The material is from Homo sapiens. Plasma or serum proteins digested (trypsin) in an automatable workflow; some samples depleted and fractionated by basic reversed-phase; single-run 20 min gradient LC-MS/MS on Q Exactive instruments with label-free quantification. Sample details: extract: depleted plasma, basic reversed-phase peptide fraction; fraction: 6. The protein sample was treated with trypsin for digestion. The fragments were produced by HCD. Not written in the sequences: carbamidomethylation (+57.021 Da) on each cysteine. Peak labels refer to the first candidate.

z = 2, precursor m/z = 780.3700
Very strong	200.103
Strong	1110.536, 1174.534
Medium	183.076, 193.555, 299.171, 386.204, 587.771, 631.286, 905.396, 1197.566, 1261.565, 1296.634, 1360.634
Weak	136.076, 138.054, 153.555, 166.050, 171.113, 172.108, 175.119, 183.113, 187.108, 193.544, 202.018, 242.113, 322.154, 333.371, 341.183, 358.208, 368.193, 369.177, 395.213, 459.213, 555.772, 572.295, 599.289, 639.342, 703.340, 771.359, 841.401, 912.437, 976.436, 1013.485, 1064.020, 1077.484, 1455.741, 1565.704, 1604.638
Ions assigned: a2 (172.108) | y1 (175.119) | b2-NH3 (183.076) | internal VS (187.108) | b2 (200.103) | b3 (299.171) | y2 (322.154) | a4 (358.208) | b4-H2O (368.193) | b4-NH3 (369.177) | b4 (386.204) | y3-CH4SO (395.213) | y3 (459.213) | y10-CH4SO++ (555.772) | y4 (572.295) | y10++ (587.771) | y11-CH4SO++ (599.289) | y11++ (631.286) | y5-CH4SO (639.342) | y5 (703.340) | p-H2O++ (771.359) | y7-CH4SO (841.401) | y7 (905.396) | y8-CH4SO (912.437) | y8 (976.436) | y9-CH4SO (1013.485) | y9 (1077.484) | y10-CH4SO (1110.536) | y10 (1174.534) | y11-CH4SO (1197.566) | y11 (1261.565) | y12-CH4SO (1296.634) | y12 (1360.634)
Likeliest peptide: AQVSPTASDMLHM(ox)R
Certainty: 99%
Mods: oxidation on M13
Calculated monoisotopic mass: 1558.7232 Da
Precursor error: +1.4 ppm
Backbone bonds with an ion: 11 of 13